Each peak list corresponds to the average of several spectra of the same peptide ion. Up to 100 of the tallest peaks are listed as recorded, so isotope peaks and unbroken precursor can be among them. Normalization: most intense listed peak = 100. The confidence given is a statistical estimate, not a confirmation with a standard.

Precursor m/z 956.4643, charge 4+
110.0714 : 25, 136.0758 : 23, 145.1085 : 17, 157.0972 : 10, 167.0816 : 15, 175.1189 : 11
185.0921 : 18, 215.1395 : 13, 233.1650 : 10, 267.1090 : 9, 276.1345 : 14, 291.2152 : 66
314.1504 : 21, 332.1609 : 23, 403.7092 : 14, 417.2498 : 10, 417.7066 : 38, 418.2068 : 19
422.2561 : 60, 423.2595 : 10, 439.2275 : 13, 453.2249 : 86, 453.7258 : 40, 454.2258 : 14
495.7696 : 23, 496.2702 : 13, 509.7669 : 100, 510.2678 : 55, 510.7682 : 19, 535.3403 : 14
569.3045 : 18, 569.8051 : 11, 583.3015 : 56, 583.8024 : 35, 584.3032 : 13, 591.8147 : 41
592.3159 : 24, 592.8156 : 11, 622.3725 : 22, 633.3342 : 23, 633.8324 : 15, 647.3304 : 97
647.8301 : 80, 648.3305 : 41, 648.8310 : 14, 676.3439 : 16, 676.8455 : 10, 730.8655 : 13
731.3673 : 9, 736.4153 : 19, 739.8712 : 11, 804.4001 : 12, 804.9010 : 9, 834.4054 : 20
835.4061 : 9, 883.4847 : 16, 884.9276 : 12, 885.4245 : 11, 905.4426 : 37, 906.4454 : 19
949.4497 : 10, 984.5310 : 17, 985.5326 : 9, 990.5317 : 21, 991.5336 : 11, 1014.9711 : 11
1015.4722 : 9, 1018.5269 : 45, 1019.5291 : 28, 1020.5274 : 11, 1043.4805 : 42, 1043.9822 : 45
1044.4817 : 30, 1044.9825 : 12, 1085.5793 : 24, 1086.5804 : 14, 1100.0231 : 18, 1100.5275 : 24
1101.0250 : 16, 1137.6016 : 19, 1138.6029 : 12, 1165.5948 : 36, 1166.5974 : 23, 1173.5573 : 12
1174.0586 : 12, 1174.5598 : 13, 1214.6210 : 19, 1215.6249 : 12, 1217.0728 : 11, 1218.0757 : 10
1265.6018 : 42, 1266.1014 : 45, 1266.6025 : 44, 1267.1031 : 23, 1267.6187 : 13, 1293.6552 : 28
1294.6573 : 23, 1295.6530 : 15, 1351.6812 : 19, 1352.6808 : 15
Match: (+144.10)-FRC(+57.02)PEALFQPSFLGMESC(+57.02)GIHETTFNSIMK(+144.10) 0.99
Modified residues: an iTRAQ 4-plex tag on the N-terminus, carbamidomethylation on C3, carbamidomethylation on C18 and an iTRAQ 4-plex tag on K30
Monoisotopic mass: 3821.8282 Da
Intensity explained: 87%
Peak assignments:
110.0714: H immonium
145.1085: intact tag
157.0972: int PS-CO
167.0816: int PS-H2O
185.0921: int PS
267.1090: int HE
276.1345: int FQ
291.2152: y1+
314.1504: int PSF-H2O
332.1609: int PSF
417.7066: b5++
418.2068: b5++ 13C
422.2561: y2+
423.2595: y2+ 13C
453.2249: b6++
453.7258: b6++ 13C
454.2258: b6++ 13C2
509.7669: b7++
510.2678: b7++ 13C
510.7682: b7++ 13C2
535.3403: y3+
583.3015: b8++
583.8024: b8++ 13C
584.3032: b8++ 13C2
622.3725: y4+
647.3304: b9++
647.8301: b9++ 13C
648.3305: b9++ 13C2
648.8310: b9++ 13C3
676.3439: y10++
676.8455: y10++ 13C
730.8655: b11-NH3++
731.3673: b11-NH3++ 13C
736.4153: y5+
804.4001: b12-NH3++
804.9010: b12-NH3++ 13C
834.4054: b5+
835.4061: b5+ 13C
883.4847: y6+
884.9276: y14++
885.4245: y14++ 13C
905.4426: b6+
906.4454: b6+ 13C
949.4497: y15++
984.5310: y7+
985.5326: y7+ 13C
990.5317: a7+
991.5336: a7+ 13C
1014.9711: y16++
1015.4722: y16++ 13C
1018.5269: b7+
1019.5291: b7+ 13C
1020.5274: b7+ 13C2
1043.4805: y17++
1043.9822: y17++ 13C
1044.4817: y17++ 13C2
1044.9825: y17++ 13C3
1085.5793: y8+
1086.5804: y8+ 13C
1100.0231: y18++
1100.5275: y18++ 13C
1101.0250: y18++ 13C2
1137.6016: a8+
1138.6029: a8+ 13C
1165.5948: b8+
1166.5974: b8+ 13C
1173.5573: y19++
1174.0586: y19++ 13C
1174.5598: y19++ 13C2
1214.6210: y9+
1215.6249: y9+ 13C
1217.0728: y20++
1265.6018: y21++
1266.1014: y21++ 13C
1266.6025: y21++ 13C2
1267.1031: y21++ 13C3
1293.6552: b9+
1294.6573: b9+ 13C
1295.6530: b9+ 13C2
1351.6812: y10+
1352.6808: y10+ 13C

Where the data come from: The sample under study is from Plasmodium falciparum. Fragmentation by HCD.